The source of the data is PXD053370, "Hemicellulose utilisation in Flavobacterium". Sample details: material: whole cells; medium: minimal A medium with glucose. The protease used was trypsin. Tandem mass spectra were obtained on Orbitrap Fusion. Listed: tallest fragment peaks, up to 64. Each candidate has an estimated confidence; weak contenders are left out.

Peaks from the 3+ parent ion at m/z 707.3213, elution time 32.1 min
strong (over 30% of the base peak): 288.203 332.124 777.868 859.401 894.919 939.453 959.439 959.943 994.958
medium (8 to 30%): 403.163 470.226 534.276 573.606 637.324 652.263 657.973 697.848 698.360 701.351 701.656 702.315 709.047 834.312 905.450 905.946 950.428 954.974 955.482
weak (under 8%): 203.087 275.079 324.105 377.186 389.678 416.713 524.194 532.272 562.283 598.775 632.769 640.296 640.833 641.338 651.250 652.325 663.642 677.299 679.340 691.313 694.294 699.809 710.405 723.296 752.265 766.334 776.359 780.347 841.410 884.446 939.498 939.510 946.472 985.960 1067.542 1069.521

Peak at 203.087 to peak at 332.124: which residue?
Gap: 129.037 | Match: glutamate (E) | Residue mass: 129.043

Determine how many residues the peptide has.
Residue count: 17.

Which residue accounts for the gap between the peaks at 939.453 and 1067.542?
Delta = 128.089; match: lysine (K) (residue mass 128.095).

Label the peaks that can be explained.
* 288.203 = y2 +IR
* 532.272 = y4 +ED
* 679.340 = y5 +F
* 939.453 = y7 +PY
* 470.226 = y7++
* 1067.542 = y8 +K
* 534.276 = y8++
* 640.833 = y10++ +NV
* 697.848 = y11++ +N
* 777.868 = y12++ +C(cam)
* 859.401 = y13++ +Y
* 894.919 = y14++ +A
* 959.439 = y15++ +E
* 994.958 = y16++ +A
* 663.642 = y16+++
* 203.087 = b2 +MA
* 332.124 = b3 +E
* 403.163 = b4 +A
* 950.428 = y15-H2O++
* 985.960 = y16-H2O++
* 701.656 = precursor-NH3+++
* 275.079 = int C(cam)N
* 652.263 = int PYFED
* 641.338 = y10++ M+1
* 959.943 = y15++ M+1

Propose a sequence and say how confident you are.
MAEAYC(cam)NNVKPYFEDIR
Posterior probability: 99%
Not ruled out: none in contention